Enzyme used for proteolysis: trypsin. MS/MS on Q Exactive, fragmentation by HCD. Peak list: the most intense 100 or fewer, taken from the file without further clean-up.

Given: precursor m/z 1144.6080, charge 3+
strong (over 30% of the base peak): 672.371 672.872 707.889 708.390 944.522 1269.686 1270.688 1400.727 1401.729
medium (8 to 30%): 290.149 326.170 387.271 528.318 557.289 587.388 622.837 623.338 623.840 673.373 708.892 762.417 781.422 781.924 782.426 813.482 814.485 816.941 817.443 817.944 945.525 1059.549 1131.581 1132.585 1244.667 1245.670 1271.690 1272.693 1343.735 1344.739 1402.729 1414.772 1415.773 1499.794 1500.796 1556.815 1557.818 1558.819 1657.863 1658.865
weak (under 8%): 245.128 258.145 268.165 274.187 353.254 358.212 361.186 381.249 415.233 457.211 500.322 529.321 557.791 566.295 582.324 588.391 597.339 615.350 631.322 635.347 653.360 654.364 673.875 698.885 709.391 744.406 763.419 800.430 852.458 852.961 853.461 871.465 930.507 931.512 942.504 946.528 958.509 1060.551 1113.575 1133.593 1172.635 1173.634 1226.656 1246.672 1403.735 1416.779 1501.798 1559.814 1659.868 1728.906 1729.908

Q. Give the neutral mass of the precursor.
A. That works out to 3430.802 Da: (m/z − 1.00728) × 3.

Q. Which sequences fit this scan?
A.
1. FPLGISFPAGSGLVAFAAATGVMPLDMPESILVR	90%
2. PFLGISFPAGSGLVAFAAATGVMPLDMPESILVR	5%
The order of two neighbouring residues is in doubt.

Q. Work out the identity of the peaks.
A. 1269.686 y11 | 1270.688 y11 M+1 | 1400.727 y12 | 944.522 y8 | 1401.729 y12 M+1 | 1271.690 y11 M+2 | 813.482 y7 | 1131.581 b12 | 1244.667 b13 | 945.525 y8 M+1 | 1556.815 y14 | 1557.818 y14 M+1 | 1402.729 y12 M+2 | 1245.670 b13 M+1 | 762.417 b7 | 1132.585 b12 M+1 | 326.170 int(PLD) | 814.485 y7 M+1 | 1414.772 b15 | 1499.794 y13 | 1059.549 y9 | 290.149 int(AFA) | 587.388 y5 | 528.318 b5 | 1272.693 y11 M+3 | 1415.773 b15 M+1 | 1343.735 b14 | 1558.819 y14 M+2 | 1500.796 y13 M+1 | 387.271 y3 | 1657.863 y15 | 1344.739 b14 M+1 | 1658.865 y15 M+1 | 457.211 int(MPLD) | 946.528 y8 M+2 | 930.507 b9 | 763.419 b7 M+1 | 1246.672 b13 M+2 | 1060.551 y9 M+1 | 1403.735 y12 M+3 | 1501.798 y13 M+2 | 381.249 int(PLGI) | 635.347 y11^2 | 1172.635 y10 | 268.165 int(PLG) | 1659.868 y15 M+2 | 615.350 b6 | 1133.593 b12 M+2 | 1416.779 b15 M+2 | 500.322 a5 | 274.187 y2 | 258.145 int(GIS) | 1729.908 y16 M+1 | 361.186 int(AFAA) | 245.128 b2 | 931.512 b9 M+1 | 744.406 b7-18 | 1728.906 y16 | 358.212 b3 | 1559.814 y14 M+3 | 1226.656 b13-18 | 1173.634 y10 M+1 | 415.233 b4 | 588.391 y5 M+1 | 597.339 b6-18 | 1113.575 b12-18 | 529.321 b5 M+1

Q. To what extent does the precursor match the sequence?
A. Calculated m/z: 1144.6084; error: -0.3 ppm.

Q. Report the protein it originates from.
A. Aconitate hydratase B (acnB, B6EL27), residues 499 to 532.

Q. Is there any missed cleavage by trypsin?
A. None were missed.